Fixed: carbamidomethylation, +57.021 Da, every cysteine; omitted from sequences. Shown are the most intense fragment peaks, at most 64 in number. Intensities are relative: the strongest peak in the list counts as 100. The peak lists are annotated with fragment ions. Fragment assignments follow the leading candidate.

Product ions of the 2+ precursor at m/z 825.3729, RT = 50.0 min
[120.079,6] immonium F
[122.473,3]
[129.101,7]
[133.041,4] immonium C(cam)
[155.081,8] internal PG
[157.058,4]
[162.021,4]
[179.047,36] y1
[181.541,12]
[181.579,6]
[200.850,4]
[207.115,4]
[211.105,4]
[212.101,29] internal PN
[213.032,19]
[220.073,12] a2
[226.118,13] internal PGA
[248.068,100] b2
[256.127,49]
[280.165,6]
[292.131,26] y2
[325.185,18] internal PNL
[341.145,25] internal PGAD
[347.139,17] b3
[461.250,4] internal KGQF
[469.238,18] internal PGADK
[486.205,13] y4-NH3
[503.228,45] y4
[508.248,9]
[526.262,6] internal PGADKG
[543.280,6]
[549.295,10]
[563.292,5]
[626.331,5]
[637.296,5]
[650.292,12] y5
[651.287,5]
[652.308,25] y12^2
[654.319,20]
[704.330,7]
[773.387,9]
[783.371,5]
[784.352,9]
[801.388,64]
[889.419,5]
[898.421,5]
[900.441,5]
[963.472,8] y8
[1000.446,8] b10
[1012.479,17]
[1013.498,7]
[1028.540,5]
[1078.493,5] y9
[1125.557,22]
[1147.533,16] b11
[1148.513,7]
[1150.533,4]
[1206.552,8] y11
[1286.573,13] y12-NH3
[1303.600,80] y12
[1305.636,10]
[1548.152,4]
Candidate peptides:
* SCVPGADKGQFPNLC (confidence 0.99)
Modified residues: only the fixed ones
Chemical formula: C69H108N20O23S2
Mass error: -1.5 ppm
Bonds covered: 9 of 14
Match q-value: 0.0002
Protein match: Lactotransferrin (LTF, P02788)
Position in protein: 175-189
Taxon: Homo sapiens
Order not fixed by the main ion series: S1-C2, G5-A6, K8-Q10, P12-N13

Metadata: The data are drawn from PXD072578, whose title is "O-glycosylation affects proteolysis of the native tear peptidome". Organism(s): Homo sapiens. Sample conditions: material: tear fluid; extract: endogenous peptides (10 kDa filtrate). Proteolytic digestion was not part of the sample preparation. Note that the data were acquired on Orbitrap Eclipse with HCD fragmentation.